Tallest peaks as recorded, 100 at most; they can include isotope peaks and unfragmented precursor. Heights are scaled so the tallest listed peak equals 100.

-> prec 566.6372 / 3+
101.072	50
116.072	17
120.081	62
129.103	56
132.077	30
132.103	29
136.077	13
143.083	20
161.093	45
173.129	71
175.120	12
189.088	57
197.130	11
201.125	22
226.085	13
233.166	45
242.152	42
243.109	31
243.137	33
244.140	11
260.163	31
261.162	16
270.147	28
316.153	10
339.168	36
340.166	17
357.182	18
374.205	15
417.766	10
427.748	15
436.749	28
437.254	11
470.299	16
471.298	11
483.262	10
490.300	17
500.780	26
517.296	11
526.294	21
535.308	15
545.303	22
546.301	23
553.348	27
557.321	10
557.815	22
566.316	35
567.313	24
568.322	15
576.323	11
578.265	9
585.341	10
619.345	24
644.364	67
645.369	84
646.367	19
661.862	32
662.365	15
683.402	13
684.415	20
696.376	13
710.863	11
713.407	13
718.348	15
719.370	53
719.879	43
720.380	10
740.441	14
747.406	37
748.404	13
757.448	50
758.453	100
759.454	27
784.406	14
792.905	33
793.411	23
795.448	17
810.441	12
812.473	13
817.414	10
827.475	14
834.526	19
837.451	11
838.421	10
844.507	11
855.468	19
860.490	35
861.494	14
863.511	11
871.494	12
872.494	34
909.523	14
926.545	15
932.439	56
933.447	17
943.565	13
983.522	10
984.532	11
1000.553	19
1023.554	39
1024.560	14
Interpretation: LFDGNKYIQETLTR (secure)
Modifications: none | Molecular formula: C76H120N20O24 | Share of listed intensity explained: 25% | Bonds covered: 10 of 13 | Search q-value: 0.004 | Precursor neutral mass: 1696.890 Da | Termini: one end was not made by the enzyme | Stretches of unproven order: G4-N5, T11-T13
Assignments: imm Q = 101.072; imm F = 120.081; imm Y = 136.077; y1 = 175.120; a2 = 233.166; b2 = 261.162; y6(2+) = 374.205; y4 = 490.300; y9(2+) = 576.323; y5 = 619.345; y11(2+) = 661.862; y11(2+) isotope = 662.365; y12-NH3(2+) = 710.863; y12(2+) = 719.370; y6 = 747.406; y6 isotope = 748.404; y13-NH3(2+) = 784.406; y13(2+) = 792.905; y13(2+) isotope = 793.411; b7 = 838.421; y7 = 860.490; y7 isotope = 861.494; y8 = 1023.554; y8 isotope = 1024.560

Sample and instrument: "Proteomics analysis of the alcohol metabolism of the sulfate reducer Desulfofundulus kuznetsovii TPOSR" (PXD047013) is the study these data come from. Biological source: Desulfofundulus sp. TPOSR. Sample conditions: strain: TPOSR (DSM 110707); genome: GCF_011393055.1; material: cells; treatment: methanol (20 mM) as electron donor; time: mid-exponential phase. Digested with trypsin. The instrument in this experiment was Orbitrap Exploris 480; ions were fragmented by HCD.